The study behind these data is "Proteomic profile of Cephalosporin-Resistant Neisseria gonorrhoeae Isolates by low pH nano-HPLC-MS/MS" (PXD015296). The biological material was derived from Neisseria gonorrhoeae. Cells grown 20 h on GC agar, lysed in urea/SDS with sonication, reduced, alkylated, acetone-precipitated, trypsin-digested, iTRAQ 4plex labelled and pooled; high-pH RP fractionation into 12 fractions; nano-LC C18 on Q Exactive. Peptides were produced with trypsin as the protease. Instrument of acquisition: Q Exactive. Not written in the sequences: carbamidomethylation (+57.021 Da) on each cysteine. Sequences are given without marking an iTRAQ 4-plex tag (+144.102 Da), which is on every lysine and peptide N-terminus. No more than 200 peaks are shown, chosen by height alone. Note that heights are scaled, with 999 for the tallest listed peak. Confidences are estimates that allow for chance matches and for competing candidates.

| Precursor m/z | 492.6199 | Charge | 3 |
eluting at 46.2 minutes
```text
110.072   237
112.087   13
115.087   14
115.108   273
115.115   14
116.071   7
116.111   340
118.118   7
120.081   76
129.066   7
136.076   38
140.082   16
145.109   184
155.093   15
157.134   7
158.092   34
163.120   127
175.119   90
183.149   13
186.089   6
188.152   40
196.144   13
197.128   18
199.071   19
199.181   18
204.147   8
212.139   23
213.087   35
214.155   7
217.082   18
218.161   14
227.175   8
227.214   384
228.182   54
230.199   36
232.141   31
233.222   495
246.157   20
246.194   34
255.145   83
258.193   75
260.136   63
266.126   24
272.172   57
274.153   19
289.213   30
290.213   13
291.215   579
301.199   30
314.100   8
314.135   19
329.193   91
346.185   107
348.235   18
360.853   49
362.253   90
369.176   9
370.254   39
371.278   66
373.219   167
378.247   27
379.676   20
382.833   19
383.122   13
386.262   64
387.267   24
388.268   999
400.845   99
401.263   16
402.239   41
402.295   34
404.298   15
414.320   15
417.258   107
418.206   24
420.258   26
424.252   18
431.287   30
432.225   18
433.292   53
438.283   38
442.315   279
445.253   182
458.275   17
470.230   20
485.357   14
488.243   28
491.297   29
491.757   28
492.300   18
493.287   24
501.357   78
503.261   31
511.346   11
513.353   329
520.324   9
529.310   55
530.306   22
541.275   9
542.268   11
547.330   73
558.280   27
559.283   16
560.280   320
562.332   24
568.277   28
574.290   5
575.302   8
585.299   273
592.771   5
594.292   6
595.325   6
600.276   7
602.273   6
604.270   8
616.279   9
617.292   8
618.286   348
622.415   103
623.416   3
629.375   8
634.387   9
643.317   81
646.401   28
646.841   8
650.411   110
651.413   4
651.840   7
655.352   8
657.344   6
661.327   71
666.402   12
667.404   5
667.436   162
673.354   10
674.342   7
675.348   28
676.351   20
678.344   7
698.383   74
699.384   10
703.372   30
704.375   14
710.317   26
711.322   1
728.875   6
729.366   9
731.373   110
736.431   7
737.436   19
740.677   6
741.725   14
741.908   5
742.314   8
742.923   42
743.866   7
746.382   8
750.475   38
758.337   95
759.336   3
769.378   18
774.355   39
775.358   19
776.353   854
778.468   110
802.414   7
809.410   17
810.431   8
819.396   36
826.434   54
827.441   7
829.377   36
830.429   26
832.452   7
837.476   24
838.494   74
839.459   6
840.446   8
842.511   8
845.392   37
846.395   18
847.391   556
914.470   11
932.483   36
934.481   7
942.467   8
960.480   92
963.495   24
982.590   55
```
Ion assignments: 175.119 -> y1 +R, 272.172 -> y2 +P, 373.219 -> y3 +T, 488.243 -> y4 +D, 585.299 -> y5 +P, 698.383 -> y6 +L, 826.434 -> y7 +Q, 963.495 -> y8 +H, 258.193 -> b1 +L, 371.278 -> b2 +L, 442.315 -> b3 +A, 513.353 -> b4 +A, 650.411 -> b5 +H, 778.468 -> b6 +Q, 158.092 -> y1-NH3, 255.145 -> y2-NH3, 568.277 -> y5-NH3, 809.410 -> y7-NH3, 230.199 -> a1, 414.320 -> a3, 485.357 -> a4, 622.415 -> a5, 750.475 -> a6, 314.135 -> int PDT, 110.072 -> immonium H, 112.087 -> immonium R-NH3, 145.109 -> tag ion, 115.108 -> reporter, 115.115 -> reporter, 116.111 -> reporter, 623.416 -> a5 isotope, 651.413 -> b5 isotope, 699.384 -> y6 isotope, 827.441 -> y7 isotope
ID: LLAAHQLPDTPR, probability 99%
Monoisotopic mass: 1474.8378 Da
Precursor error: +0.0 ppm
Matched intensity: 27%
Backbone bonds with an ion: 11 of 11
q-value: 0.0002